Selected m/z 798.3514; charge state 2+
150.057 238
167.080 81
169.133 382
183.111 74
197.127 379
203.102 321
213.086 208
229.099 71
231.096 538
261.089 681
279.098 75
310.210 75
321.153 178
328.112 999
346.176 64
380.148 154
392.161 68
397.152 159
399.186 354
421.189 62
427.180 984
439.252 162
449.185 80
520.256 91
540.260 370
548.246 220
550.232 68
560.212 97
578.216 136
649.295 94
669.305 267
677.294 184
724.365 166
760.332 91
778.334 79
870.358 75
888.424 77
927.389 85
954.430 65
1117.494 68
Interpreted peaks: 150.06 is y1 +M; 279.10 is y2 +E; 380.15 is y3 +T; 870.36 is y7; 927.39 is y8 +G; 328.11 is b3 +DDP; 427.18 is b4 +V; 540.26 is b5 +I; 669.31 is b6 +E; 954.43 is b9 +GPM; 1117.49 is b10 +Y; 261.09 is y2-H2O; 399.19 is a4; 169.13 is PV-CO internal; 197.13 is PV internal; 203.10 is TE-CO internal; 213.09 is DP internal; 229.10 is PM internal; 231.10 is TE internal; 310.21 is PVI internal; 392.16 is PMY internal; 439.25 is PVIE internal; 449.19 is GPMY internal
Top candidate: DDPVIEGPMYVTEM [98%]
Mods: none | Formula: C69H106N14O25S2 | Calculated monoisotopic mass: 1594.6895 Da | Precursor error: -0.8 ppm | Matched intensity: 78% | Bond coverage: 10 of 13 | Organism: Homo sapiens | Observed mass: 1594.688 Da | Cleavage: one end was not made by the enzyme

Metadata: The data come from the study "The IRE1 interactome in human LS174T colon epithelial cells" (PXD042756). The sample derives from Homo sapiens. Recorded for this sample: strain: LS174T; material: colon epithelial cell line. Proteolysis was carried out with trypsin. What were the spectra measured on? Q Exactive. Fragment m/z values are singly charged equivalents where a charge could be assigned, and as recorded otherwise.